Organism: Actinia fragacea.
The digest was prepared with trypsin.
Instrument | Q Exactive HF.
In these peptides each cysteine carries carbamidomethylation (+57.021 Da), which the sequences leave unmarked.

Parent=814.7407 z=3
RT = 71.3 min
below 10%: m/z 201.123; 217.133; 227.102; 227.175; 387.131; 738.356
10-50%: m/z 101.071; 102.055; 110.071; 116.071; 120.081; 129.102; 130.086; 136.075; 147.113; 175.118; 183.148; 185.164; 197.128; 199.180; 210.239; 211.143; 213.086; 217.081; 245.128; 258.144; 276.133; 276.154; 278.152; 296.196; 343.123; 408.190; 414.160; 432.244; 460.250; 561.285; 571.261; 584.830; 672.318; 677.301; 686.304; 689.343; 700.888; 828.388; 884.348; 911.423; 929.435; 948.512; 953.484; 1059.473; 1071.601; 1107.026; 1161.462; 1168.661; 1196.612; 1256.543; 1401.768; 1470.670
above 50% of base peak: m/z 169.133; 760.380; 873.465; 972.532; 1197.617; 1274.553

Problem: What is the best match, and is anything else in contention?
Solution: IPFYGSYTETDPVVIAQEGVEK, confident

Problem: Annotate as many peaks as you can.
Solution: imm. Q = 101.071 | imm. E = 102.055 | imm. F = 120.081 | y1-H2O = 129.102 | y1-NH3 = 130.086 | imm. Y = 136.075 | y1 = 147.113 | int PV-CO = 169.133 | a2 = 183.148 | int PV = 197.128 | b2 = 211.143 | int DP = 213.086 | int TD = 217.081 | int PF-CO = 217.133 | int PF = 245.128 | y2-H2O = 258.144 | y2 = 276.154 | int PVV = 296.196 | int PFY = 408.190 | y4 = 432.244 | y5 = 561.285 | y11++ = 584.830 | y6-NH3 = 672.318 | y6 = 689.343 | y7 = 760.380 | b7 = 828.388 | y8 = 873.465 | b8-H2O = 911.423 | b8 = 929.435 | y9 = 972.532 | y10 = 1071.601 | y11 = 1168.661 | b11-H2O = 1256.543 | b11 = 1274.553 | b13 = 1470.670